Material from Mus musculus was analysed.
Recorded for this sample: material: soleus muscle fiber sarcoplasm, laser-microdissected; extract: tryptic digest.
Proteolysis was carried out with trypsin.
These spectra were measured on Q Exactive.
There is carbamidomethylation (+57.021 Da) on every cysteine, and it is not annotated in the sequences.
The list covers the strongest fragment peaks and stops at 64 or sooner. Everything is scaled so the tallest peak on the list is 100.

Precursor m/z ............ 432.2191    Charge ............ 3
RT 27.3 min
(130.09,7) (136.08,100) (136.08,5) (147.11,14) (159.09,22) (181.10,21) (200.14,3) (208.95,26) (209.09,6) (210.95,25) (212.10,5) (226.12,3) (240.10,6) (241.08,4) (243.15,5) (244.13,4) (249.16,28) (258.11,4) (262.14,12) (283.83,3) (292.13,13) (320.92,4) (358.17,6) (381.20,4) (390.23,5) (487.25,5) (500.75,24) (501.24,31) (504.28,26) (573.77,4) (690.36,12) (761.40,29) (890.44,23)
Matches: {"LYQEAWNKDK": 0.99}
Modified residues: none
Theoretical neutral mass: 1293.6354 Da
Intensity explained: 77%
Cleavages seen: 7 of 9
From protein: Nebulin (Neb, A0A571BF58)
Residues: 4175-4184
Organism: Mus musculus
Annotated peaks: imm. Y at 136.08, y8-NH3^2+ at 501.24, y6 at 761.40, a2 at 249.16, y4 at 504.28, y8-H2O^2+ at 500.75, y7 at 890.44, imm. W at 159.09, y1 at 147.11, int YQ at 292.13, y2 at 262.14, y5 at 690.36, y1-NH3 at 130.09, int NKD at 358.17, int QE-H2O at 240.10, y3 at 390.23, int NK at 243.15, y4-NH3 at 487.25, y6^2+ at 381.20, y2-H2O at 244.13, int QE at 258.11